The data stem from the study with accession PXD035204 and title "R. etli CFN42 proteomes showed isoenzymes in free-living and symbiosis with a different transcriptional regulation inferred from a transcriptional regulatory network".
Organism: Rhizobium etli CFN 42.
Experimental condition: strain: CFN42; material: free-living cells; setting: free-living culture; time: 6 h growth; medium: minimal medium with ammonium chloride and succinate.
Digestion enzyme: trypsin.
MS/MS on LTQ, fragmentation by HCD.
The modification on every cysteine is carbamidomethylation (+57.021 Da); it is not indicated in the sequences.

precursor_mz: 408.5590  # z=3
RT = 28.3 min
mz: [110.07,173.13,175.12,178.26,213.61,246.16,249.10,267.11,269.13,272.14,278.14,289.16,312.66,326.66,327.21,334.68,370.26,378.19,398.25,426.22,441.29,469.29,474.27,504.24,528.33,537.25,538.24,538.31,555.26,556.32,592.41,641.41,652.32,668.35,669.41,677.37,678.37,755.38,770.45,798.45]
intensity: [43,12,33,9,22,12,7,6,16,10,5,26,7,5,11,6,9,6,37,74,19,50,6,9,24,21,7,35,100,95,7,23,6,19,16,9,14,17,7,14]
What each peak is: 175.12 -> y1 +R | 289.16 -> y2 +N | 426.22 -> y3 +H | 213.61 -> y3 2+ | 555.26 -> y4 +E | 278.14 -> y4 2+ | 668.35 -> y5 +I | 334.68 -> y5 2+ | 755.38 -> y6 +S | 378.19 -> y6 2+ | 327.21 -> b3 +RVA | 398.25 -> b4 +A | 469.29 -> b5 +A | 556.32 -> b6 +S | 669.41 -> b7 +I | 798.45 -> b8 +E | 272.14 -> y2-NH3 | 537.25 -> y4-H2O | 538.24 -> y4-NH3 | 269.13 -> y4-H2O 2+ | 538.31 -> b6-H2O | 370.26 -> a4 | 441.29 -> a5 | 528.33 -> a6 | 641.41 -> a7 | 770.45 -> a8 | 249.10 -> internal EH-H2O | 267.11 -> internal EH | 110.07 -> H immonium
Best hit: RVAAASIEHNR
Confidence: 0.99
Modifications: none
Formula: C50H86N20O16
Calculated monoisotopic mass: 1222.6531 Da
Matched intensity: 89%
Bonds covered: 8 of 10
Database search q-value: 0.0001
From protein: Probable aldehyde dehydrogenase protein (RHE_CH03161, Q2K5F9)
Protein's organism: Rhizobium etli
Order not shown by the fragments: R1-A3